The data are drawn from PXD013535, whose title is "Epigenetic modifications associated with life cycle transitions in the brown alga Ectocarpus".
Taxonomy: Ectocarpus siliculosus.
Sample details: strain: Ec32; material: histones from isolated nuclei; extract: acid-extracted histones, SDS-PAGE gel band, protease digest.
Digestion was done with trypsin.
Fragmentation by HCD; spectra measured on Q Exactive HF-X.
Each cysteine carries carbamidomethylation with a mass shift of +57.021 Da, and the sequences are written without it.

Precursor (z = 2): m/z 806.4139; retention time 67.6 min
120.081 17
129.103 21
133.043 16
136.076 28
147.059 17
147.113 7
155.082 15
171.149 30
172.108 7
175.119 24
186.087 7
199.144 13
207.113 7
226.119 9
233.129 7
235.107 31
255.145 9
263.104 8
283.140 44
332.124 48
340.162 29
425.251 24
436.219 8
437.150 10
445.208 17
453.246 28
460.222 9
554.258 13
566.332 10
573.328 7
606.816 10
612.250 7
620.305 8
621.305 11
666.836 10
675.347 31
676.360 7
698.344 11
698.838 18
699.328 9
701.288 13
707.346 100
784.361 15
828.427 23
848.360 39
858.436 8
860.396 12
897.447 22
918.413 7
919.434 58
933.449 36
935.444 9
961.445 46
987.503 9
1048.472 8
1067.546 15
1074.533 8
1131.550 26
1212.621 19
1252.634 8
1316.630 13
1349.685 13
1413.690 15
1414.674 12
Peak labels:
y1 175.12
y4 554.26
y5 701.29
y6 848.36
y7 961.45
y8 1074.53
y9 1131.55
y11 1316.63
y12 1413.69
y12++ 707.35
b2 199.14
y6-CH4SO 784.36
y7-CH4SO 897.45
y9-CH4SO 1067.55
y10-H2O++ 621.31
y11-CH4SO 1252.63
y12-CH4SO 1349.69
y12-CH4SO++ 675.35
y12-H2O++ 698.34
y12-NH3++ 698.84
a2 171.15
int PGQ 283.14
int PGQG 340.16
int PGQGI 453.25
int PGQGII 566.33
imm(F) 120.08
imm(Y) 136.08
ID: VVPGQGIIFM[Oxidation]SYER (99%)
Monoisotopic mass: 1610.8127 Da
Error: +0.4 ppm
Intensity explained: 54%
Cleavages seen: 9 of 13
Taxon: Ectocarpus siliculosus